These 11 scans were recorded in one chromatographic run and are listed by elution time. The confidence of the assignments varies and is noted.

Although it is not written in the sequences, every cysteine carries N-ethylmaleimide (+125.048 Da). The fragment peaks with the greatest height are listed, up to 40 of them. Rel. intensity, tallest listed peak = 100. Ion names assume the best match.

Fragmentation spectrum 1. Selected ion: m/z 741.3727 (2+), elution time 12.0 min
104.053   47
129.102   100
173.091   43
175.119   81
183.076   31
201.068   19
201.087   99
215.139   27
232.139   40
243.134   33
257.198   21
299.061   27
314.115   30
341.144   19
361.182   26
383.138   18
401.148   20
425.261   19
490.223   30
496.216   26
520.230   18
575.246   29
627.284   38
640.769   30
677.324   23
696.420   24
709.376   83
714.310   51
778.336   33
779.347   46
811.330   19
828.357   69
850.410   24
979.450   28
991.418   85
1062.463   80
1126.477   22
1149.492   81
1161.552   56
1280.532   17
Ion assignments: 709.376 = precursor-64(2+) | 175.119 = y1 | 1161.552 = b10-17 | 104.053 = imm. M | 490.223 = y8(2+) | 979.450 = y8 | 850.410 = y7 | 677.324 = y11(2+) | 1126.477 = y9 | 257.198 = b2
Proposed sequence: KKVM[Oxidation]EAFEQAER - high
Protein: 2-oxoisovalerate dehydrogenase subunit alpha, mitochondrial (Bckdha, P11960); Protein's organism: Rattus norvegicus
Further peaks fit a co-eluting peptide: EAMSAYNSHEEGR/2 at m/z 740.81, with 201.087 = b2 | 232.139 = y2 | 361.182 = y3 | 627.284 = y5 | 828.357 = y7 | 991.418 = y8 | 1062.463 = y9 | 1149.492 = y10 | 1280.532 = y11

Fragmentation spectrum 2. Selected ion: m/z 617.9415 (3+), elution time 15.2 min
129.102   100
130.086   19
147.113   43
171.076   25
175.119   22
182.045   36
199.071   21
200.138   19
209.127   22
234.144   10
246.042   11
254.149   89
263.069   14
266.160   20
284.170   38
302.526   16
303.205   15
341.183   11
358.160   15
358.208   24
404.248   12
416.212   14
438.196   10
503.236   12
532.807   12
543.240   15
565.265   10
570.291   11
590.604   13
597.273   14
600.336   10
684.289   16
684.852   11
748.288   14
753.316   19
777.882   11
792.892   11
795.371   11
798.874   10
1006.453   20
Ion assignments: 129.102 = y1-18 | 147.113 = y1 | 284.170 = y2 | 199.071 = b2-64 | 266.160 = y2-18 | 130.086 = y1-17 | 684.289 = y6-64 | 263.069 = b2 | 748.288 = y6 | 503.236 = b8(2+) | 795.371 = y13(2+)
Proposed sequence: DM[Oxidation]DELKKEVSM[Oxidation]DDHK - fairly high
Protein: Sodium/potassium-transporting ATPase subunit alpha-1 (Atp1a1, P06685); Protein's organism: Rattus norvegicus

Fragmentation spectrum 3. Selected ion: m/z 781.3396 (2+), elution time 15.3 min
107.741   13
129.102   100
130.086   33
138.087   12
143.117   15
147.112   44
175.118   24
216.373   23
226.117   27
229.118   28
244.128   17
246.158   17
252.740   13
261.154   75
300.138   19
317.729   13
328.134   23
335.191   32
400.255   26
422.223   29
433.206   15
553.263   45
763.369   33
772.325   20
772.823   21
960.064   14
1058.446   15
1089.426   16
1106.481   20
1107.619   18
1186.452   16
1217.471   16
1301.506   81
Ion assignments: 129.102 = y1-18 | 1301.506 = b11 | 261.154 = y2 | 147.112 = y1 | 130.086 = y1-17 | 328.134 = b2 | 772.823 = precursor-17(2+) | 772.325 = precursor-18(2+) | 1106.481 = y10 | 300.138 = a2 | 244.128 = y2-17 | 433.206 = y4 | 1058.446 = b8
Proposed sequence: VCQGEREMAGDNK - high
Protein: Stress-70 protein, mitochondrial (Hspa9, P48721); Protein's organism: Rattus norvegicus

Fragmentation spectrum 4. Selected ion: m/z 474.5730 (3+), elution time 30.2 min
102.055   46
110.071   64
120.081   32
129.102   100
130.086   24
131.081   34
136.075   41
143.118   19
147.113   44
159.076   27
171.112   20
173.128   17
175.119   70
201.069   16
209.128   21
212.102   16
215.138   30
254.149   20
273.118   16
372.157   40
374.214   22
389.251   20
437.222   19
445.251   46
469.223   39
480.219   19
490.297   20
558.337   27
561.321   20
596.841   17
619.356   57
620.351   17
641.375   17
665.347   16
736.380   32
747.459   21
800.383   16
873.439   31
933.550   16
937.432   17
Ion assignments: 175.119 = y1 | 110.071 = imm. H | 136.075 = imm. Y | 469.223 = y3 | 736.380 = y6-64 | 873.439 = y7-64 | 171.112 = b2 | 143.118 = a2 | 937.432 = y7 | 665.347 = y5-64 | 800.383 = y6 | 273.118 = GNT internal
Proposed sequence: LGNTVHAM[Oxidation]IMYR - medium or LGNTVHAMIM[Oxidation]YR - very low
Protein: Carnitine O-palmitoyltransferase 1, muscle isoform (Cpt1b, Q63704); Protein's organism: Rattus norvegicus

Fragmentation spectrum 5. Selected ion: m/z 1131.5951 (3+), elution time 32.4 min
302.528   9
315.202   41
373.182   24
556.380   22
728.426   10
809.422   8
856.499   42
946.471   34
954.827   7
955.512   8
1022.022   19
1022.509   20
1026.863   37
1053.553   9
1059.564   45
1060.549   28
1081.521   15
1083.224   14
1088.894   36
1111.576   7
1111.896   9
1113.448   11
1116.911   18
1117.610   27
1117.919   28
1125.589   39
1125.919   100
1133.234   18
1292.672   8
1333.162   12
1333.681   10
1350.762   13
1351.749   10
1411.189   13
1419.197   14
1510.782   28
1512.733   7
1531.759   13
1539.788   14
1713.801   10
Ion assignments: 1125.919 = precursor-17(3+) | 1059.564 = y28(3+) | 315.202 = y3 | 1125.589 = precursor-18(3+) | 1510.782 = y27(2+) | 373.182 = b3 | 556.380 = y5 | 1022.022 = b17(2+) | 1539.788 = b27(2+) | 1419.197 = b25(2+) | 1350.762 = y13 | 1333.162 = b23(2+) | 728.426 = y7 | 809.422 = b7 | 1292.672 = y23(2+)
Proposed sequence: TDRPLPENPYHSRPRPEPSPVIEGDLKPAK - low

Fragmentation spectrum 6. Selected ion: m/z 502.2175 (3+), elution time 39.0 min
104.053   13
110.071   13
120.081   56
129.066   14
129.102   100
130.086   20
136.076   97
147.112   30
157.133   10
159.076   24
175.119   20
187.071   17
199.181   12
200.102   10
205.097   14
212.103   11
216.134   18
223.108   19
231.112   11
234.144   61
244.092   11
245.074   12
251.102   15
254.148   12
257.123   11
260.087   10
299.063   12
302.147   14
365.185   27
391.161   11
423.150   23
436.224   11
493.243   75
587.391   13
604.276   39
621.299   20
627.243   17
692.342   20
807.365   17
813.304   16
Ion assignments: 129.102 = y1-18 | 136.076 = imm. Y | 493.243 = y5 | 234.144 = y2 | 120.081 = imm. F | 604.276 = y6-17 | 147.112 = y1 | 365.185 = y3 | 159.076 = AD-28 internal | 423.150 = b4 | 692.342 = y7 | 130.086 = y1-17 | 621.299 = y6 | 223.108 = a2 | 216.134 = y2-18 | 807.365 = y8 | 187.071 = AD internal | 627.243 = b6 | 813.304 = b8 | 251.102 = b2 | 302.147 = y6-18(2+) | 129.066 = GA internal | 205.097 = FG internal | 104.053 = imm. M | 436.224 = y4 | 257.123 = AQG internal | 244.092 = GAD internal | 391.161 = DFGA internal | 260.087 = SGD internal | 200.102 = AQ internal
Proposed sequence: YSGDFGADAQGAMSK - high
Protein: Myoglobin (Mb, Q9QZ76); Protein's organism: Rattus norvegicus

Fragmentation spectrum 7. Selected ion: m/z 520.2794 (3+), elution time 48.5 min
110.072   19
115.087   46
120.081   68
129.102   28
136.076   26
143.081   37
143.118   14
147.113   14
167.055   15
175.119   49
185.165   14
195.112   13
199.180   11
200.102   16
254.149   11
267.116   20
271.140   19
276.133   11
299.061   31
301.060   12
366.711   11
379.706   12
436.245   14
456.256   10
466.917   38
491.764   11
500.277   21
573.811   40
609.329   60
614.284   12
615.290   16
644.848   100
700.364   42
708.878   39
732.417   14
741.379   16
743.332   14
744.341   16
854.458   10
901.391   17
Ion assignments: 644.848 = y11(2+) | 120.081 = imm. F | 609.329 = y10(2+) | 175.119 = y1 | 115.087 = a2 | 700.364 = y12-17(2+) | 573.811 = y9(2+) | 708.878 = y12(2+) | 143.081 = b2 | 500.277 = y8(2+) | 271.140 = b3 | 200.102 = AQ internal | 741.379 = y6-17 | 436.245 = y7(2+) | 379.706 = y6(2+) | 276.133 = FQ internal | 491.764 = y8-17(2+) | 854.458 = y7-17
Proposed sequence: AAQAAFQLGSPWRR - high
Protein: Aldehyde dehydrogenase, mitochondrial (Aldh2, P11884); Protein's organism: Rattus norvegicus

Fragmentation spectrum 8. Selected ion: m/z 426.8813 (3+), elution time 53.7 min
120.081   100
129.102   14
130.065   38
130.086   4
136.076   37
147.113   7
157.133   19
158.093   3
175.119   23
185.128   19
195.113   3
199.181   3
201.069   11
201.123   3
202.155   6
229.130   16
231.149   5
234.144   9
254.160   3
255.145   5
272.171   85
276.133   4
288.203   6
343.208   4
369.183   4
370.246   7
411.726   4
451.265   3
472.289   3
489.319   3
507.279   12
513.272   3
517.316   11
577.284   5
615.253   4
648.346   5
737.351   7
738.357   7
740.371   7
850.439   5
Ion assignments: 120.081 = imm. F | 272.171 = y2 | 175.119 = y1 | 517.316 = b4 | 370.246 = b3 | 255.145 = y2-17 | 615.253 = y4 | 369.183 = y3-18 | 276.133 = QF internal | 254.160 = y2-18 | 158.093 = y1-17 | 489.319 = a4
Proposed sequence: KLQFFCDPR - high
Protein: Acylglycerol kinase, mitochondrial (Agk, D3Z9L0); Protein's organism: Rattus norvegicus

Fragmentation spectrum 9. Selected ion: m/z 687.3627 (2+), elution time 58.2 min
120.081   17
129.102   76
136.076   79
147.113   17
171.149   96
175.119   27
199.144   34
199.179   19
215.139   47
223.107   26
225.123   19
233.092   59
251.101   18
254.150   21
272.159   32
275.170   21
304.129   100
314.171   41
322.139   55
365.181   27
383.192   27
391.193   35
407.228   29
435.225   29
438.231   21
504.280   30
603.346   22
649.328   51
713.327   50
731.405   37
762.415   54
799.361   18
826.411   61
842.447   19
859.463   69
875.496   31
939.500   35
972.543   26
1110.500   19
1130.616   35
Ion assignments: 304.129 = b3-18 | 136.076 = imm. Y | 129.102 = y1-18 | 826.411 = y8 | 233.092 = b2-18 | 322.139 = b3 | 762.415 = y8-64 | 649.328 = y7-64 | 713.327 = y7 | 939.500 = y9 | 272.159 = SAL internal | 875.496 = y9-64 | 407.228 = a4 | 435.225 = b4 | 223.107 = a2 | 254.150 = SAL-18 internal | 275.170 = y3 | 438.231 = y4 | 251.101 = b2 | 147.113 = y1
Proposed sequence: YSALILGM[Oxidation]AYGAK - high
Protein: ATP synthase F(0) complex subunit e, mitochondrial (Atp5me, P29419); Protein's organism: Rattus norvegicus

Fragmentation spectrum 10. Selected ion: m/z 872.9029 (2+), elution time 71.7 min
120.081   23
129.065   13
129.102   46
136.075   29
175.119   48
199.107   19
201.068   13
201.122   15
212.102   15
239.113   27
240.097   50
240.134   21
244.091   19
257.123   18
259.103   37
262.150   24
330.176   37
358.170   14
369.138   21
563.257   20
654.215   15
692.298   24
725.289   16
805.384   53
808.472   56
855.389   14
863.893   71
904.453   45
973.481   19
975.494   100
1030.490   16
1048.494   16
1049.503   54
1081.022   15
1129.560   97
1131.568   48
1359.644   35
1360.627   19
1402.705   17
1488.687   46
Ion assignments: 975.494 = y8 | 863.893 = precursor-18(2+) | 805.384 = y6 | 240.097 = b2-17 | 1131.568 = y10 | 175.119 = y1 | 1488.687 = y12 | 904.453 = y7 | 1359.644 = y11 | 239.113 = b2-18 | 692.298 = y5 | 369.138 = b3-17 | 563.257 = y4 | 257.123 = b2 | 654.215 = b5-17 | 358.170 = a3
Proposed sequence: QQECGVAVLEQMER - high
Protein: Evolutionarily conserved signaling intermediate in Toll pathway, mitochondrial (Ecsit, Q5XIC2); Protein's organism: Rattus norvegicus

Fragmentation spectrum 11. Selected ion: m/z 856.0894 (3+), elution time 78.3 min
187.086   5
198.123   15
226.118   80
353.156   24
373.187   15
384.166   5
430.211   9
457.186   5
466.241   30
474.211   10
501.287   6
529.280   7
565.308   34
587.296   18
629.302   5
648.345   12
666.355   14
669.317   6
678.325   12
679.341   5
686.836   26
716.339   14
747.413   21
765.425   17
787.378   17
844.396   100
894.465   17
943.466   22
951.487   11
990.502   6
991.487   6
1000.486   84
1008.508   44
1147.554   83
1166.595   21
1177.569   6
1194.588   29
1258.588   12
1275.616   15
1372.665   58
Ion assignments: 844.396 = y7 | 1000.486 = y9 | 1147.554 = y10 | 226.118 = PQ internal | 1372.665 = y12 | 1008.508 = b10 | 565.308 = b5 | 466.241 = b4 | 1194.588 = b11 | 686.836 = y12(2+) | 353.156 = b3 | 943.466 = y8 | 1166.595 = a11 | 747.413 = b7-18 | 587.296 = y4 | 787.378 = y6 | 894.465 = b8 | 765.425 = b7 | 198.123 = PQ-28 internal | 373.187 = PQF internal | 1275.616 = y11 | 666.355 = b6 | 716.339 = y5 | 648.345 = b6-18 | 678.325 = y12-17(2+) | 1258.588 = y11-17 | 951.487 = b9 | 474.211 = y3 | 1177.569 = b11-17 | 991.487 = b10-17 | 457.186 = y3-17 | 629.302 = y11-18(2+)
Proposed sequence: TNHLVTVEGGWPQFGVGAEICAR - high
Protein: Pyruvate dehydrogenase E1 component subunit beta, mitochondrial (Pdhb, P49432); Protein's organism: Rattus norvegicus

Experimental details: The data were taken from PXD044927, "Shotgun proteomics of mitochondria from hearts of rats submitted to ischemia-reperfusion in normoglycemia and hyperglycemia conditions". In terms of species, the sample is from Rattus norvegicus. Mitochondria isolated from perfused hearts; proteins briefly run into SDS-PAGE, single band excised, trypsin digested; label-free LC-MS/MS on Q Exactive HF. Experimental condition: material: cardiac mitochondria; treatment: ex vivo ischemia-reperfusion; medium: hyperglycemic Krebs-Henseleit buffer. Enzyme: trypsin. Measured on Q Exactive HF.